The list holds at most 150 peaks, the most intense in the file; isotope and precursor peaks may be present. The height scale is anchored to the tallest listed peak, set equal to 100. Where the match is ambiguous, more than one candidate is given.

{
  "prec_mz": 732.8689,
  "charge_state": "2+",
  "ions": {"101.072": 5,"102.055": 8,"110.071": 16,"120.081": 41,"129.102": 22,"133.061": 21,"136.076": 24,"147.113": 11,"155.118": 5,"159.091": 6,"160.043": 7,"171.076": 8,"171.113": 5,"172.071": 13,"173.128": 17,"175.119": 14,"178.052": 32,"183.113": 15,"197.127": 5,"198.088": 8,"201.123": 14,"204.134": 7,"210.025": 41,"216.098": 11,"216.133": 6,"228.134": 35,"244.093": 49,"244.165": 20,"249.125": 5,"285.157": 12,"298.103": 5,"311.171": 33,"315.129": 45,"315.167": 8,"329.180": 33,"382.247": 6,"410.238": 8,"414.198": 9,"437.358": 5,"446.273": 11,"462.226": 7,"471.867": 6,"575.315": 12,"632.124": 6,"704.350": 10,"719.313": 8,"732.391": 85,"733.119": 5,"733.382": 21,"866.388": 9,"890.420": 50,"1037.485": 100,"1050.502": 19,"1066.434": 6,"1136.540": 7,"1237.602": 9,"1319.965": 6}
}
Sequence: LNTVFGEEEGTIR 0.99
PTMs: none; Explained intensity: 44%; Bonds covered: 8 of 12; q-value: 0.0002; Precursor neutral mass: 1463.723 Da
Peak identities:
y1	175.119
y4	446.273
y6	704.350
y9	1037.485
y10	1136.540
y11	1237.602
b2	228.134
b3	329.180
b5	575.315
b8	890.420
b3-H2O	311.171
b4-H2O	410.238
int. TV-CO	173.128
int. TV-H2O	183.113
int. NT-H2O	198.088
int. TV	201.123
int. NT	216.098
int. NTV	315.167
imm. E	102.055
imm. F	120.081

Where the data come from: Digestion was done with trypsin. Analysis was carried out on Orbitrap Fusion. Charge deconvolution was applied to those fragments whose charge was readable.